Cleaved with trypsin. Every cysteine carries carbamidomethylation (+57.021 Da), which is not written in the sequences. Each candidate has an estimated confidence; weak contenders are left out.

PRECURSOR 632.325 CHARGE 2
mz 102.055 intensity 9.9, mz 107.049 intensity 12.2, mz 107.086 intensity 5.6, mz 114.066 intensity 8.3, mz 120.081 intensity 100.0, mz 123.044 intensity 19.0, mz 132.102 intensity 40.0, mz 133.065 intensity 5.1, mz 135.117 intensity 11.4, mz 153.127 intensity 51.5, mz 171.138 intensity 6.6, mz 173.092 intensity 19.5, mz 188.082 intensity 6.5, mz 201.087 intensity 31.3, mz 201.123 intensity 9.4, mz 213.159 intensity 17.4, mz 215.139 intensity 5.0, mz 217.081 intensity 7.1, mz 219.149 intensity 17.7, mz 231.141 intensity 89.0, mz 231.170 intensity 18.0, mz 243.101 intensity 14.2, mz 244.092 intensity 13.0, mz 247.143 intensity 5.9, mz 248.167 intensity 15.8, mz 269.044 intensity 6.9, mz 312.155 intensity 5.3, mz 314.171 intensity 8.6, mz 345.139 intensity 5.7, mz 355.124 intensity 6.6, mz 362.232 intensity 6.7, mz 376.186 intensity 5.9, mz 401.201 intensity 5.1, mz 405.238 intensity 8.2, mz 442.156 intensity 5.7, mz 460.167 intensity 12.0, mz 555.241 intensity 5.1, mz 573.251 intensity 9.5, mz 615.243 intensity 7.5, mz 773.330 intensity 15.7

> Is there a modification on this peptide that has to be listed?
The answer is no.

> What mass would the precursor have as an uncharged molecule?
It is 1262.635 Da, since (m/z − 1.00728) × 2 gives that value.

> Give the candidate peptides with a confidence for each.
1. AELSEQDIFVI, probability 99%

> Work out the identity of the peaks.
102.055 (imm(E)), 120.081 (imm(F)), 132.102 (y1), 173.092 (a2), 201.087 (b2), 213.159 (y2-H2O), 231.170 (y2), 314.171 (b3), 345.139 (internal SEQ), 376.186 (internal DIF), 401.201 (b4), 460.167 (internal SEQD), 773.330 (b7)